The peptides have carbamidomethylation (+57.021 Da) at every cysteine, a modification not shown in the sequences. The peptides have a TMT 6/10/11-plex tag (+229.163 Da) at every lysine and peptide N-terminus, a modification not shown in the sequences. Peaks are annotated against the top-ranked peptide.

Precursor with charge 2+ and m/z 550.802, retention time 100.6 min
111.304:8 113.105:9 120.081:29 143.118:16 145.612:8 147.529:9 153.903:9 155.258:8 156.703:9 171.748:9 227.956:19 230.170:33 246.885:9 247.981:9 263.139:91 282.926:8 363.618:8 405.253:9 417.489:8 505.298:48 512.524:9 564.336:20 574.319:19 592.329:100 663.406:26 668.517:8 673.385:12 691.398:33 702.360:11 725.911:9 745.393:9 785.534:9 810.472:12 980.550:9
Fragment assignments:
592.329 → b3
263.139 → y2
505.298 → b2
230.170 → cleaved tag
691.398 → b4
120.081 → imm(F)
663.406 → a4
564.336 → a3
574.319 → b3-H2O
673.385 → b4-H2O
Leading candidate: FQSVFPF (strong, 90%)
Chemical formula: C53[13C]4H78N9[15N]O12; Share of listed intensity explained: 64%; Protein: cGMP-dependent protein kinase, isozyme 2 forms cD4/T1/T3A/T3B (for, Q03043); Observed mass: 1099.589 Da; Residues whose order the peaks leave open: F1-Q2, P6-F7

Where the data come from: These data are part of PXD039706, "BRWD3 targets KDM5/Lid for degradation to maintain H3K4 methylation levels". Species of origin: Drosophila melanogaster. Recorded for this sample: material: embryos; time: 18-24 h after egg laying; extract: anti-HA immunoprecipitation; mixed conditions: BRWD3-HA IP and Oregon-R control IP, 3 replicates each. The digesting enzyme was trypsin. Peptides were fragmented with HCD and the spectra were recorded on Orbitrap Fusion.